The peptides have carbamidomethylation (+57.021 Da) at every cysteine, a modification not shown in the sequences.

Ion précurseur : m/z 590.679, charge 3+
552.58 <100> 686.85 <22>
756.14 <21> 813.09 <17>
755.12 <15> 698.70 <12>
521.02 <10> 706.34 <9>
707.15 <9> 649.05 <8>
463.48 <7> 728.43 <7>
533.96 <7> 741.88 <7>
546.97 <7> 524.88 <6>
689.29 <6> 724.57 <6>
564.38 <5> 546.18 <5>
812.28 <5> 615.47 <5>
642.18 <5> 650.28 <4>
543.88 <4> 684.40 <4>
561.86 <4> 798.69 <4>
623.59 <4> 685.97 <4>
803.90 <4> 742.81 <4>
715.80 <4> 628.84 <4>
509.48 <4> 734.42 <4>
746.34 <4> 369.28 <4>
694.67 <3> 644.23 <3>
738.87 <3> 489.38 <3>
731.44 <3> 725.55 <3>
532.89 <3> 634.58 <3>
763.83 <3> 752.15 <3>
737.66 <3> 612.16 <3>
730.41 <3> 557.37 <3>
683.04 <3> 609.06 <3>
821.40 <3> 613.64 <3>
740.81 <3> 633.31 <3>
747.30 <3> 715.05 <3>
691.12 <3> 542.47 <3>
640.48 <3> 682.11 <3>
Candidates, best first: {"DKRARLGKDIEEVLK": "99%"}
Molecular formula: C76H136N24O24
Calculated monoisotopic mass: 1769.0159 Da
Matched intensity: 36%
Backbone bonds with an ion: 4 of 14
Fragment assignments:
| m/z | ion |
|---|---|
| 730.41 | y(6) |
| 552.58 | y(14)^3 |
| 521.02 | b(9)^2 |
| 706.34 | b(12)^2 |
| 756.14 | b(13)^2 |
| 755.12 | y(13)-H2O^2 |

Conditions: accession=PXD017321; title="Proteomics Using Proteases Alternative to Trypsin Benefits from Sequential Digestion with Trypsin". The specimen is from Schizosaccharomyces pombe OY26. The study compares proteases alternative to trypsin (elastase, AspN, GluC, chymotrypsin, proteinase K), alone or in sequential digestion with trypsin, for protein identification and sequence coverage in fission yeast whole cell lysates. The runs deposited here are replicate digests of one lysate with AspN or GluC. The sample: strain: oy26; material: whole cell lysate; extract: in-gel digest with AspN. Proteins were digested with Asp-N. Instrument and fragmentation method: LTQ Orbitrap Elite, CID. Fragment tolerance: 0.5 m/z.